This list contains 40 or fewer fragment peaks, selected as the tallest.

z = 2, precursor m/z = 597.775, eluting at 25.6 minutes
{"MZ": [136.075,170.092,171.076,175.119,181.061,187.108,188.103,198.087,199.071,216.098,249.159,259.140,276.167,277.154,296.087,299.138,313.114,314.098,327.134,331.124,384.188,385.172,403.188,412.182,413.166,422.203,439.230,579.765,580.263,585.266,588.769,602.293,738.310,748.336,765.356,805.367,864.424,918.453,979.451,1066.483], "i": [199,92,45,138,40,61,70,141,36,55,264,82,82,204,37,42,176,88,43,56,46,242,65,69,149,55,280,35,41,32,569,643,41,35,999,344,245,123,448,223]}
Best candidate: QSDVYYYTR
P(correct): 0.99
Modified residues: none
Chemical formula: C54H75N13O18
Theoretical neutral mass: 1193.5353 Da
Matched intensity: 75%
Backbone bonds with an ion: 8 of 8
Source protein: Two component regulator three Y domain protein (Fjoh_0602, A5FMD2)
Residues: 2377-2385
Organism: Flavobacterium johnsoniae
Stretches of unproven order: none
Explained peaks:
* 136.075 = immonium Y
* 175.119 = y1
* 188.103 = a2
* 198.087 = b2-H2O
* 199.071 = b2-NH3
* 216.098 = b2
* 259.140 = y2-NH3
* 276.167 = y2
* 299.138 = YY-CO internal
* 313.114 = b3-H2O
* 314.098 = b3-NH3
* 327.134 = YY internal
* 331.124 = b3
* 412.182 = b4-H2O
* 413.166 = b4-NH3
* 422.203 = y3-NH3
* 439.230 = y3
* 585.266 = y4-NH3
* 588.769 = p-H2O++
* 602.293 = y4
* 738.310 = b6-H2O
* 748.336 = y5-NH3
* 765.356 = y5
* 864.424 = y6
* 979.451 = y7
* 1066.483 = y8

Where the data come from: organism=Flavobacterium johnsoniae UW101. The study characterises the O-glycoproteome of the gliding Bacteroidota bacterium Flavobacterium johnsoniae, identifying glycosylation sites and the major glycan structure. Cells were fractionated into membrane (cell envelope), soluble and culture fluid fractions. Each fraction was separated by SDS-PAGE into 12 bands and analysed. The sample: strain: UW101; extract: SDS-PAGE gel bands, trypsin digest. Cleavage enzyme: trypsin. Tandem mass spectra were obtained on Orbitrap Fusion Lumos.